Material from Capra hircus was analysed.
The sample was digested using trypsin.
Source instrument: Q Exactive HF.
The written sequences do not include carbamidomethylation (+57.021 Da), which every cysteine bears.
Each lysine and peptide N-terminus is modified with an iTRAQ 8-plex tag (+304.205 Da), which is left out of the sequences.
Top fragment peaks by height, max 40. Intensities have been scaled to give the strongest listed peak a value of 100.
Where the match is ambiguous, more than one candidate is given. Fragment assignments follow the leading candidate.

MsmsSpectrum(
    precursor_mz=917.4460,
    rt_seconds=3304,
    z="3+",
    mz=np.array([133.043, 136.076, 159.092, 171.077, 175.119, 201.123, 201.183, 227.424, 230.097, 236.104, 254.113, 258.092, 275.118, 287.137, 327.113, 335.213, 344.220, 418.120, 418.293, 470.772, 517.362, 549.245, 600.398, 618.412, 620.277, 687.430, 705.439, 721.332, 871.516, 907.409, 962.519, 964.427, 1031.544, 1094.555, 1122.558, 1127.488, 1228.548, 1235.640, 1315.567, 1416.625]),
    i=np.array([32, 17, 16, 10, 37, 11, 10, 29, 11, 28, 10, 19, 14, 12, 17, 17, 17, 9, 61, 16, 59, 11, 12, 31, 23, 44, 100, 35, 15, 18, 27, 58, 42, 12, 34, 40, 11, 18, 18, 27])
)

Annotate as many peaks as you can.
immonium C(cam)	133.043
immonium Y	136.076
immonium W	159.092
y1	175.119
internal VT	201.123
internal PC-CO	230.097
internal PC	258.092
y2-NH3	287.137
internal PCC	418.120
b1	418.293
b2	517.362
y4	549.245
b3-H2O	600.398
b3	618.412
y5	620.277
b4-H2O	687.430
b4	705.439
y6	721.332
y7	907.409
b6	962.519
y8	964.427
a7	1094.555
b7	1122.558
y9	1127.488
y10	1228.548
b8	1235.640
y11	1315.567
y12	1416.625

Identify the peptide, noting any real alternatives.
LVTSPCCIVTSTYGWTANMER - confident

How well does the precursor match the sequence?
theoretical_mz=917.4466; error=-0.7 ppm.

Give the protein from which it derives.
Histidine kinase/HSP90-like ATPase domain-containing protein (A0A8C2PHA7), residues 695 to 715 (not unique: other genes encoding it, 5).

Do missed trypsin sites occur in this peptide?
No, none.